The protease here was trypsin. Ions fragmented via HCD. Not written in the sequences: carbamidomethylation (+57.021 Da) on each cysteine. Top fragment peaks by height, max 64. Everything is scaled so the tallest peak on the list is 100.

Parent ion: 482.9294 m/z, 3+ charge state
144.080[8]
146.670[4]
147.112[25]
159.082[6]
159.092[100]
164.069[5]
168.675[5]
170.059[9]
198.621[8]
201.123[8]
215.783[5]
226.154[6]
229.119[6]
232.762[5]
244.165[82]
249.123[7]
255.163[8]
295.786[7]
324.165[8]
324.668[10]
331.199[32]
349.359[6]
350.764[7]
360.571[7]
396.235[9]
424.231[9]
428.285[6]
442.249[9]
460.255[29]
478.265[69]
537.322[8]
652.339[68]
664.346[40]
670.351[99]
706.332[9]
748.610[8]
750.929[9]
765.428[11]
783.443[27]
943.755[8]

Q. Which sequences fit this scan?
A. EGRVIDLWFSPK (very high, 99%)

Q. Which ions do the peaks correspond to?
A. 147.112 (y1 +K); 244.165 (y2 +P); 331.199 (y3 +S); 478.265 (y4 +F); 664.346 (y5 +W); 442.249 (b4); 670.351 (b6 +ID); 783.443 (b7 +L); 226.154 (y2-H2O); 460.255 (y4-H2O); 324.165 (y5-NH3(2+)); 424.231 (b4-H2O); 537.322 (b5-H2O); 652.339 (b6-H2O); 765.428 (b7-H2O); 201.123 (internal ID-CO); 229.119 (internal ID); 159.092 (W immonium)

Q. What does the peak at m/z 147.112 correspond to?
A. The signal at m/z 147.112 is annotated y1: the last residue (K), charge 1+.

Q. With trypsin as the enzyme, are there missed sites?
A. After R3; 1 in total.